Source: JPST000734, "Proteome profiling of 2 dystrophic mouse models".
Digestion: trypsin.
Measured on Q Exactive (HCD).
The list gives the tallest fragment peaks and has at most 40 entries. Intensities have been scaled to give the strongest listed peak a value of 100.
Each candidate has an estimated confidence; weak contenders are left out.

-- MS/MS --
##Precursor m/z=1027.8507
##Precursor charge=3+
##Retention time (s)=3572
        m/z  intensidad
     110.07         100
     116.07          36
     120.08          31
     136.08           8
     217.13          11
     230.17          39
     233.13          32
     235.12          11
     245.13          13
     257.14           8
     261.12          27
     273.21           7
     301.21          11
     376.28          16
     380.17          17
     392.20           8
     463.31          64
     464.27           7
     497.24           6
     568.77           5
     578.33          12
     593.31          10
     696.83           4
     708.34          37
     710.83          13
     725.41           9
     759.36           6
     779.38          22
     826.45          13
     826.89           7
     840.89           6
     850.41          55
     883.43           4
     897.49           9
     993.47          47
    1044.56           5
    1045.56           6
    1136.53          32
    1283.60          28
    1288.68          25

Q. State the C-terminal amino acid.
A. K, lysine.

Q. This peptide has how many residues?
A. 22 amino acid residues.

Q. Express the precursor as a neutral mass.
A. That works out to 3080.530 Da: (m/z − 1.00728) × 3.

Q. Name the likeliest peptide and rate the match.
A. (tmt)-AYEDAAE(me)E(me)FHPYIPFFATFDSK(tmt)
Assignment confidence: probable, 90%

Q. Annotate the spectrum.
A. immonium H = 110.07, immonium F = 120.08, immonium Y = 136.08, int(PF-CO) = 217.13, whole tag = 230.17, int(PY-CO) = 233.13, int(HP) = 235.12, int(PF) = 245.13, int(PY) = 261.12, a1 = 273.21, b1 = 301.21, y1 = 376.28, int(PFF) = 392.20, y2 = 463.31, b2 = 464.27, y3 = 578.33, b3 = 593.31, b4 = 708.34, b10^2+ = 710.83, y4 = 725.41, b11^2+ = 759.36, b5 = 779.38, y5 = 826.45, b12^2+ = 840.89, b6 = 850.41, y6 = 897.49, b7 = 993.47, y7 = 1044.56, y7 isotope = 1045.56, b8 = 1136.53, b9 = 1283.60, y9 = 1288.68

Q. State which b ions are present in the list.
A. b1, b2, b3, b4, b5, b6, b7, b8, b9, b10, b11 and b12.

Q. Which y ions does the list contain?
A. y1, y2, y3, y4, y5, y6, y7 and y9.